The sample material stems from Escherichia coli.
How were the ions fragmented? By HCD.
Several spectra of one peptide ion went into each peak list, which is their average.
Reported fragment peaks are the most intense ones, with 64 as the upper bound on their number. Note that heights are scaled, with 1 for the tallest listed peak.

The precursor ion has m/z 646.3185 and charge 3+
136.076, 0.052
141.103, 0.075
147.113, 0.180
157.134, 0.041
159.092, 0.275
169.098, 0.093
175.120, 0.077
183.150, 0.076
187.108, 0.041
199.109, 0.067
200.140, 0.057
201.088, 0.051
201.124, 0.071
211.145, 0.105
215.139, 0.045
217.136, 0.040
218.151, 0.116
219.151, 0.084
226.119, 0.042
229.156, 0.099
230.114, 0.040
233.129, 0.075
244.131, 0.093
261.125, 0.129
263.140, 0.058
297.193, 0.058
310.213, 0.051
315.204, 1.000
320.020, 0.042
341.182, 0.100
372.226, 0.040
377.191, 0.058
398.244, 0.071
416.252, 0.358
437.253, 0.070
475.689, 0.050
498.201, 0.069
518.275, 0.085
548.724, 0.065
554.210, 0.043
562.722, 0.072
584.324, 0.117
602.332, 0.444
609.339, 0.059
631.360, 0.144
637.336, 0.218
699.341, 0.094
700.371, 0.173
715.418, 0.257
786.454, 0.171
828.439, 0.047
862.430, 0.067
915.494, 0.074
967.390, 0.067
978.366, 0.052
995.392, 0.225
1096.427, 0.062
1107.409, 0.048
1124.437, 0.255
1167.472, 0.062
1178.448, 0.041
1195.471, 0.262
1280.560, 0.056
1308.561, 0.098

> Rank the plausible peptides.
FVRDICQC[Carbamidomethyl]EALWTPAK, confident, 99%

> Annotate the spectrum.
* 147.113 = y1+
* 218.151 = y2+
* 315.204 = y3+
* 416.252 = y4+
* 602.332 = y5+
* 715.418 = y6+
* 786.454 = y7+
* 915.494 = y8+
* 518.275 = b4+
* 631.360 = b5+
* 862.430 = b7+
* 200.140 = y2-H2O+
* 201.124 = y2-NH3+
* 297.193 = y3-H2O+
* 398.244 = y4-H2O+
* 584.324 = y5-H2O+
* 219.151 = a2+
* 141.103 = internal-PA-CO
* 169.098 = internal-PA
* 199.109 = internal-TP
* 201.088 = internal-EA
* 159.092 = imm(W)

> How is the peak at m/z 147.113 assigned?
m/z 147.113 is assigned as y1+, that is, the last residue (K), charge 1+.

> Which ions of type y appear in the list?
y1, y2, y3, y4, y5, y6, y7 and y8.